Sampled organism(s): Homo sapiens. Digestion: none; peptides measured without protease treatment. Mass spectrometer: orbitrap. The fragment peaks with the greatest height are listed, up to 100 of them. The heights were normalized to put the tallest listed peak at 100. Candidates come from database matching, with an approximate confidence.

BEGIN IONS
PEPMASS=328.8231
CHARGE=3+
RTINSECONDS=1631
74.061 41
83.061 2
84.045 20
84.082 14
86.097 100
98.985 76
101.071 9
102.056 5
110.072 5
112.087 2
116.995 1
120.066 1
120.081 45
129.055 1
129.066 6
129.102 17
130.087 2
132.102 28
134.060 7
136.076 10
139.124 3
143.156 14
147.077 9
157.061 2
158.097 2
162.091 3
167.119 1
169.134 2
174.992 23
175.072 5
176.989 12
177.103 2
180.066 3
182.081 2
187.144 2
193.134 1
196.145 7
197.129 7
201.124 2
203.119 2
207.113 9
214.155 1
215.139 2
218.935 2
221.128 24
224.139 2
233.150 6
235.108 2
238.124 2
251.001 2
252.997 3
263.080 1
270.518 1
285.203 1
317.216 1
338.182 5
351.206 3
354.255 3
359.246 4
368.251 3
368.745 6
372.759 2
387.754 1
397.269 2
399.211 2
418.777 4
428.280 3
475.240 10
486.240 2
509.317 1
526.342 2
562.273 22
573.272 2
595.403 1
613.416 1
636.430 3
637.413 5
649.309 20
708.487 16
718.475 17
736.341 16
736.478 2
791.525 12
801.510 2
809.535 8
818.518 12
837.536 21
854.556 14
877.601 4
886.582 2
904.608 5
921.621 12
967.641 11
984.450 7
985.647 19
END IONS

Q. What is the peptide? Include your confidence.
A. TFSSSHRY, 99%

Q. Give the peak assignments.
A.
* 74.061 = a1
* 110.072 = imm H
* 112.087 = imm R-NH3
* 120.081 = imm F
* 136.076 = imm Y
* 182.081 = y1
* 221.128 = a2
* 238.124 = y3^2+
* 338.182 = y2
* 475.240 = y3
* 562.273 = y4
* 649.309 = y5
* 736.341 = y6
* 984.450 = precursor

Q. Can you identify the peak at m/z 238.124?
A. m/z 238.124 corresponds to y3^2+, i.e. the last 3 residues (HRY), charge 2+.

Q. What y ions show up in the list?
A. y1, y2, y3, y4, y5 and y6.

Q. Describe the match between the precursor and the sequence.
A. The m/z should be 328.8226 in theory, so the error is +1.4 ppm.